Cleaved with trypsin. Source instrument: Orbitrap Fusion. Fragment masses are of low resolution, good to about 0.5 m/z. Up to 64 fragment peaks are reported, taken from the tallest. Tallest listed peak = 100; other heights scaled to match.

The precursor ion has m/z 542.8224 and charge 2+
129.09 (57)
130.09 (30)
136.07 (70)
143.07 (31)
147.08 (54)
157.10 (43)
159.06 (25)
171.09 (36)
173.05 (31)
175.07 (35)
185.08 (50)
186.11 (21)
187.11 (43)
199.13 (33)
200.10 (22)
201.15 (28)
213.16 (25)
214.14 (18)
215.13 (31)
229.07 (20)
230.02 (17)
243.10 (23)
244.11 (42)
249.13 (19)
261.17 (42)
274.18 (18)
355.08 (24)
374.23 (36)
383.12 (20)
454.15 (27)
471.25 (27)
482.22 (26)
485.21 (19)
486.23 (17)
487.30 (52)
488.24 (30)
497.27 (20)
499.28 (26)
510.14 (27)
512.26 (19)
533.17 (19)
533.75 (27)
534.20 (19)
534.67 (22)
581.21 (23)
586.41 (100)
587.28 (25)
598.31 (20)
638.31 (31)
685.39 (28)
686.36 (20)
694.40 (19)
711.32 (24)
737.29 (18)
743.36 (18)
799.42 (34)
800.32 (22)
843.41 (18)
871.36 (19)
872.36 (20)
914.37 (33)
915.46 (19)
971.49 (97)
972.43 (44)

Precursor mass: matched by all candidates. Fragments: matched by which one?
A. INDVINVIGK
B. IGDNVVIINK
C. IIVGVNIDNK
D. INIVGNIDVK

Answer: B
Ion types: b and y; matched: 3 for A, 14 for B, 6 for C and 4 for D.

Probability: 99%
Explained peaks: 129.09 (y1-H2O+) | 143.07 (a2+) | 147.08 (y1+) | 171.09 (b2+) | 243.10 (y2-H2O+) | 261.17 (y2+) | 374.23 (y3+) | 383.12 (b4-NH3+) | 471.25 (a5+) | 482.22 (b5-NH3+) | 487.30 (y4+) | 499.28 (b5+) | 533.75 (precursor-H2O++) | 581.21 (b6-NH3+) | 586.41 (y5+) | 587.28 (y5+ M+1) | 598.31 (b6+) | 685.39 (y6+) | 694.40 (b7-NH3+) | 711.32 (b7+) | 799.42 (y7+) | 800.32 (y7+ M+1) | 914.37 (y8+) | 915.46 (y8+ M+1) | 971.49 (y9+) | 972.43 (y9+ M+1)